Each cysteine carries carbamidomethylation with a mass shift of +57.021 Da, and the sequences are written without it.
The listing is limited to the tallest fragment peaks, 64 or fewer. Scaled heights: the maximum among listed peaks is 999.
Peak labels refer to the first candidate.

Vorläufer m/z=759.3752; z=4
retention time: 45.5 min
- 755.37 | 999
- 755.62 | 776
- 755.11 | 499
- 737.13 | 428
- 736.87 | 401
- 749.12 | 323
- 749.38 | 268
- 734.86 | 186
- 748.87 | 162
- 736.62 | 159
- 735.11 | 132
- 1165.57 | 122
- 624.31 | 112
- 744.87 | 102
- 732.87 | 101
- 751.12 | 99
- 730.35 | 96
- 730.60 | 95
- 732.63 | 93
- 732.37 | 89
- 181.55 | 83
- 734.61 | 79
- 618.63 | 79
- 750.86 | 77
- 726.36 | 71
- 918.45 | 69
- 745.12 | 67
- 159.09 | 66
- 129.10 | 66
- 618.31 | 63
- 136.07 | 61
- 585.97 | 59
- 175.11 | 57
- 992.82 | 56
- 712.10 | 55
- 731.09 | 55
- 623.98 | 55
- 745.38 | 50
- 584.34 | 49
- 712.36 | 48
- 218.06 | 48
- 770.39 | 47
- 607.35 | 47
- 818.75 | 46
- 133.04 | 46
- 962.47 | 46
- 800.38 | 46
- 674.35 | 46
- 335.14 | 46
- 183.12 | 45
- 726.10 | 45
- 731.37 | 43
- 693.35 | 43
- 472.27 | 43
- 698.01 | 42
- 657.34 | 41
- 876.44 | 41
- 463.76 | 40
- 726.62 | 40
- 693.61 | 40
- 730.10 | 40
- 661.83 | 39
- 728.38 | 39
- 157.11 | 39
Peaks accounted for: 175.11 -> y2, 335.14 -> y3, 1165.57 -> y10, 584.34 -> b5, 463.76 -> b7++, 623.98 -> b14+++, 755.11 -> p-NH3++++, 133.04 -> immonium C(cam), 136.07 -> immonium Y, 159.09 -> immonium W, 624.31 -> b14+++ isotope
Rank 1: RAWVAWRNRCQNRDVRQYVQGCGV (confidence 60%)
Observed mass: 3033.472 Da

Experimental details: The sample derives from Homo sapiens. Sample details: material: tear fluid; extract: endogenous peptides (10 kDa filtrate). Proteolytic digestion was not part of the sample preparation. The measurements used Orbitrap Eclipse as the mass spectrometer and HCD for fragmentation.